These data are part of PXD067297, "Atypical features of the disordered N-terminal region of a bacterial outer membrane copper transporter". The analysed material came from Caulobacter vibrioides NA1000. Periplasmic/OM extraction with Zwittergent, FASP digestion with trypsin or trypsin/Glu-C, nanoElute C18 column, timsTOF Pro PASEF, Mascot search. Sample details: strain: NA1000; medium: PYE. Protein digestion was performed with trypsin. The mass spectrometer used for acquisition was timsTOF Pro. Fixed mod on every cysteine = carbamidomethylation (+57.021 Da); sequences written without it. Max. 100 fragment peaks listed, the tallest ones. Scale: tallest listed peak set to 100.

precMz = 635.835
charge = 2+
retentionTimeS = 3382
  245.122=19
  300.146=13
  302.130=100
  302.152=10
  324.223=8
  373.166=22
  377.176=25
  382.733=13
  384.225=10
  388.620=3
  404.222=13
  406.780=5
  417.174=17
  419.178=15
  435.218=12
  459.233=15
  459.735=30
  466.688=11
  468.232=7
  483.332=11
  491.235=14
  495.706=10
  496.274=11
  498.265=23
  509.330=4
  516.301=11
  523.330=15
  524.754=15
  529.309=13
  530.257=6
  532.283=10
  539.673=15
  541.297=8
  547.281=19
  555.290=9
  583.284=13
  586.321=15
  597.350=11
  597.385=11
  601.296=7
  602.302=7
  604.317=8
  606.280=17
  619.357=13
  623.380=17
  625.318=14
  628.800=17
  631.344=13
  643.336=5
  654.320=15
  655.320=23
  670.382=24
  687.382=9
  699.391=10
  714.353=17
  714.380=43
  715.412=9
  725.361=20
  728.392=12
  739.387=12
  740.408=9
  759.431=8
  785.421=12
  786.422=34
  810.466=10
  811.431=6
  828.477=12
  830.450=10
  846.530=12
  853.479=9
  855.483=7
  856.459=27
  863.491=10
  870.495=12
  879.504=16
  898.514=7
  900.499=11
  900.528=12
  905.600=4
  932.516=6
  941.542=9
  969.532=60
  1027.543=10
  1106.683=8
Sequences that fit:
1. ALGPFDLALAPGE [medium]
Fragment matches:
302.130: y3 +PGE
373.166: y4 +A
670.382: y7 +LAL
601.296: b6
714.380: b7 +L
785.421: b8 +A
898.514: b9 +L
969.532: b10 +A
583.284: b6-H2O
941.542: a10
417.174: int GPFD